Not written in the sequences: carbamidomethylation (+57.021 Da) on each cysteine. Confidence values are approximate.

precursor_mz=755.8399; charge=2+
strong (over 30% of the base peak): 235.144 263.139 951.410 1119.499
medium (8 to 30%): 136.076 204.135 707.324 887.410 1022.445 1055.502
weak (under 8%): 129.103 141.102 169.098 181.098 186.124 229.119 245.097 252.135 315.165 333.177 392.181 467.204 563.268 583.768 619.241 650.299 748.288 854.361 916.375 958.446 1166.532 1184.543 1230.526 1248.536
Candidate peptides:
1) YVEPAPM(ox)GSTEEGK (confidence 0.99)
Modifications: oxidation on M7; Elemental formula: C64H99N15O25S; Calculated mass: 1509.6657 Da; Intensity explained: 96%; Cleavages seen: 10 of 13; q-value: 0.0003; From protein: PHO88 protein (SMACR_08796, A0A8S8ZDN2); Protein positions: 67-80; Protein's organism: Sordaria macrospora; Measured neutral mass: 1509.665 Da
Peaks accounted for: 204.135 y2, 333.177 y3, 563.268 y5, 650.299 y6, 707.324 y7, 854.361 y8, 951.410 y9, 1022.445 y10, 1119.499 y11, 1248.536 y12, 263.139 b2, 392.181 b3, 129.103 y1-H2O, 186.124 y2-H2O, 315.165 y3-H2O, 887.410 y9-CH4SO, 467.204 y9-H2O^2+, 958.446 y10-CH4SO, 1055.502 y11-CH4SO, 1184.543 y12-CH4SO, 1230.526 y12-H2O, 235.144 a2, 141.102 internal PA-CO, 169.098 internal PA, 229.119 internal VE, 245.097 internal PM(ox), 619.241 internal PM(ox)GSTE, 136.076 immonium Y

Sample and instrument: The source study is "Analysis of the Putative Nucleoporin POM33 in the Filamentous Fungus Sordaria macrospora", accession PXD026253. The sample was taken from Sordaria macrospora. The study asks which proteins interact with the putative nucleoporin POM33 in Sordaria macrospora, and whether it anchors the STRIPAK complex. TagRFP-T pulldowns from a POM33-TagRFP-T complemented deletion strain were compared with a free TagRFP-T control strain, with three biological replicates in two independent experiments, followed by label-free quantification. The sample: material: mycelium; medium: biomalt maize medium (BMM), liquid; time: 3 days growth; extract: anti-TagRFP-T pulldown, in-gel tryptic digest. Peptides were produced with trypsin as the protease. Instrument | Q Exactive HF. Multiply charged fragments may be listed at their singly charged m/z, since the data were charge-deconvoluted.